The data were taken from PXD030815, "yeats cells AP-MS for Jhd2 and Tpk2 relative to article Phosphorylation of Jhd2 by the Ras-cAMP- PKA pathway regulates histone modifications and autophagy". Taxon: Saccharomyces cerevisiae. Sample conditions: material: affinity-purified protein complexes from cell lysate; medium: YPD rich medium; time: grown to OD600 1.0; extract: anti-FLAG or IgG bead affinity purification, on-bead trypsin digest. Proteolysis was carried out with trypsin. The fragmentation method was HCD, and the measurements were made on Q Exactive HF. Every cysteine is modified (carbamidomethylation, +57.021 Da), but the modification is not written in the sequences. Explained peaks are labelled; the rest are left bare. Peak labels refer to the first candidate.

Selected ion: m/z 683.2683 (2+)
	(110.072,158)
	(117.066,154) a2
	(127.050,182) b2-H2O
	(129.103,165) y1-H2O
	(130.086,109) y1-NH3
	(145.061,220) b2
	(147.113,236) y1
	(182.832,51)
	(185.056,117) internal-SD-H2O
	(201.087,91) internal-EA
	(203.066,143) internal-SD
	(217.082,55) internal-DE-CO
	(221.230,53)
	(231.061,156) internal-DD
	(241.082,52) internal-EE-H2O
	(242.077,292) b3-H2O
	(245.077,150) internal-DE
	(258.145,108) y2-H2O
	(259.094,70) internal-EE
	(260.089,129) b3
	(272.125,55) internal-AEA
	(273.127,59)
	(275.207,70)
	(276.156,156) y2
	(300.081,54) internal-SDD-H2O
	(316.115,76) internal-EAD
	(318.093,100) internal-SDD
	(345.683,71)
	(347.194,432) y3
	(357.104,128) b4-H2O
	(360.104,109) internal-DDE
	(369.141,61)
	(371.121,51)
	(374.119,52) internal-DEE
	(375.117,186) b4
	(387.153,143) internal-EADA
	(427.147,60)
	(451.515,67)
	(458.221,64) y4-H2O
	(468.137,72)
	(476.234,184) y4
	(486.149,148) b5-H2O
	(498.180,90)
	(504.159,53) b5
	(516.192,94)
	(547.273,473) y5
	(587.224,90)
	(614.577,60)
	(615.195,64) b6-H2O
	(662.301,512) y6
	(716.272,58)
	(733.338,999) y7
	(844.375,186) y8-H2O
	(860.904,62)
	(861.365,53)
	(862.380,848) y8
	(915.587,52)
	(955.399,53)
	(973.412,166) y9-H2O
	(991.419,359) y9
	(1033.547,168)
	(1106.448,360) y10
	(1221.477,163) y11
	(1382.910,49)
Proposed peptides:
  GSDDEEADAEAEK, probability 99%
Modifications: none; Chemical formula: C52H80N14O29; Theoretical neutral mass: 1364.5216 Da; Intensity explained: 84%; Bonds covered: 11 of 12; From protein: Elongation factor 1-beta (EFB1, P32471); Protein's organism: Saccharomyces cerevisiae; Precursor neutral mass: 1364.522 Da; Residues whose order the peaks leave open: G1-S2